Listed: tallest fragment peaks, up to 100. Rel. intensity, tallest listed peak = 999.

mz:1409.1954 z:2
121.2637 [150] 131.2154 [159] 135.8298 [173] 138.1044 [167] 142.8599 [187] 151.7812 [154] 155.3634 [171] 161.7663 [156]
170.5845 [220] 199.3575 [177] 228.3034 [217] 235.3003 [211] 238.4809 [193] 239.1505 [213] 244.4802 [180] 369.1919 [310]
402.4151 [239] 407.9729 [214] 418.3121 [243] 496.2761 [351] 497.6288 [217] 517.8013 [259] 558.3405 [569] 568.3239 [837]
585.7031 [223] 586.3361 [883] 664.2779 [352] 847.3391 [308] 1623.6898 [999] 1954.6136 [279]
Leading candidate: KAWSIPVDIALPC[Carbamidomethyl]AFQNELSEDDAK [60%]
Peak identities: 369.19 b(3)-NH3, 496.28 int. PVDIA, 558.34 a(5), 568.32 b(5)-H2O, 586.34 b(5), 664.28 y(6), 1623.69 y(14)

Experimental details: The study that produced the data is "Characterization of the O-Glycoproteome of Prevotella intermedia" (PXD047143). The sample comes from Prevotella intermedia ATCC 25611 = DSM 20706. Sample details: strain: ATCC 25611. Enzyme: trypsin. The experiment used Orbitrap Fusion Lumos as its mass spectrometer.